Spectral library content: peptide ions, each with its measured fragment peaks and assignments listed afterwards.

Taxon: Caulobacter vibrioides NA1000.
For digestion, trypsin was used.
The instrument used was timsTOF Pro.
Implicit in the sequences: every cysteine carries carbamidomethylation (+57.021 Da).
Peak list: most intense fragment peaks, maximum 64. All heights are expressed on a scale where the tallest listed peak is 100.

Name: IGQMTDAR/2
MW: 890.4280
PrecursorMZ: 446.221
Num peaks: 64
246.157 12 y2
299.141 11
300.174 9
304.144 10
326.124 10
330.111 15 int MTD-H2O
339.038 8
340.150 10
348.120 9 int MTD
350.165 16
353.161 23
361.184 55 y3
374.156 14
385.162 10
388.202 16
399.117 39
403.170 12
403.695 16
408.190 19
427.200 14
429.705 21
450.181 9
450.281 10
461.150 16
462.143 13
462.234 24 y4
462.988 9
473.201 14
485.307 10
495.255 9
495.318 11
500.148 10
527.225 14
530.241 16
535.310 11
539.319 13
545.245 7
549.094 12
561.239 16
572.217 13
576.254 15 y5-NH3
579.334 9
590.332 16
593.273 40 y5
601.240 7
605.246 9
616.267 15
655.375 16
661.344 14
676.316 16
688.341 13
720.382 12
721.326 9 y6
723.330 10
731.368 10
732.306 15
734.416 15
761.321 19 y7-NH3
763.335 19
763.713 7
778.344 100 y7
779.368 11
780.356 22
790.424 8
Certainty: 0.99

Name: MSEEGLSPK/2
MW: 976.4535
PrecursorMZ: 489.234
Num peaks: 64
236.117 13
244.164 41 y2
262.140 6
285.151 6
288.154 7
288.549 8
296.117 6
308.123 7
314.145 7
331.192 15 y3
332.204 7
338.182 11
345.092 7
345.107 7
356.102 7
368.216 9
393.163 6
403.145 7 int SEEG
415.182 10
419.164 7
431.216 8
444.280 7 y4
453.206 10
458.231 10
459.166 8
463.196 6
465.246 8
473.243 6
474.235 8
480.723 9 precursor-NH3++
483.227 6
501.306 54 y5
521.250 23
528.219 7
551.263 7
560.241 10
564.299 13
566.278 9
566.296 26
598.312 6
612.323 8
629.181 6
630.326 36
630.351 41 y6
632.357 9
634.318 12
637.363 7
647.276 7 b6
657.347 13
666.316 28
742.371 14 y7-NH3
748.369 7
751.371 56
759.389 32 y7
761.402 24
775.875 6
791.413 7
829.409 6 y8-NH3
846.415 100 y8
856.406 6
863.403 23
865.387 6
879.433 19
882.352 6
Certainty: 0.99

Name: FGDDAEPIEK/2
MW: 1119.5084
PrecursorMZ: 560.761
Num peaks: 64
207.148 3
240.429 4
247.107 4
258.144 14 y2-H2O
270.068 3
270.110 4
276.151 10 y2
288.082 8 int GDD
320.123 20 b3
340.184 16 int EPI
345.222 5
363.126 3
365.120 3
385.136 6
390.242 3
411.194 3
435.150 18 b4
460.176 7
461.163 3
462.128 4
468.281 3 y4-H2O
476.193 3
478.230 3
480.220 4
481.182 3
486.293 100 y4
492.735 3
505.161 3
506.185 7 b5
551.760 4 precursor-H2O++
552.253 9
590.213 5
597.310 3
597.325 7 y5-H2O
613.248 3
615.334 28 y5
617.215 3 b6-H2O
635.229 15 b6
641.273 7
650.349 3
655.282 3
668.363 3 y6-H2O
670.764 3
681.376 7
686.369 46 y6
698.306 11
701.357 3
719.248 4
754.412 4
770.318 3
801.398 39 y7
827.347 4 b8-H2O
846.372 3
897.423 3
903.328 4
916.428 41 y8
917.401 6
957.454 4
973.369 4
973.446 60 y9
1005.486 3
1021.502 8
1119.428 7
1120.516 36 precursor
Certainty: 0.99

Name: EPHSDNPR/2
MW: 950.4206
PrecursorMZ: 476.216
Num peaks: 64
246.172 3
255.144 8 y2-NH3
272.171 4 y2
292.103 3
295.131 3
318.156 5
326.130 3
335.131 3
343.206 4
346.143 6
346.152 3 b3-H2O
347.157 5
359.153 3
364.162 3 b3
368.160 6
369.187 6 y3-NH3
375.165 3
386.216 20 y3
402.154 4
402.693 6 y7-H2O++
408.168 3
432.231 4
439.699 3
440.263 4
440.280 3
445.700 3
454.172 6 int HSDN
454.701 3
455.167 3
458.208 5
467.291 3
468.713 3
478.199 3
486.215 3
498.216 3
501.229 9
501.242 21 y4
501.260 3
514.087 3
526.273 3
530.201 4
531.331 3
535.292 3
547.212 9
568.242 3
569.266 3
588.272 100 y5
594.669 3
598.248 4
605.348 3
613.287 4
616.230 5
635.292 3
662.260 8 b6-H2O
707.303 8
707.325 8 y6-H2O
707.331 3
725.334 94 y6
758.450 3
776.331 4
822.386 29 y7
859.370 3
933.414 77
934.445 13
Certainty: 0.99

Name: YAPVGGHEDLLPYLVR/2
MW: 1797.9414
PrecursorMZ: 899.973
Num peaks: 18
332.160 2 b3
355.231 1
387.270 1 y3
545.275 1 b6
647.388 7 y5
654.330 1
760.475 2 y6
774.932 1
782.928 15 y14++
873.554 4 y7
902.463 5
1254.686 2 y10
1368.730 5 y12
1564.851 28 y14
1638.892 1
1779.954 2
1798.950 100 precursor
1800.880 4
Certainty: 0.99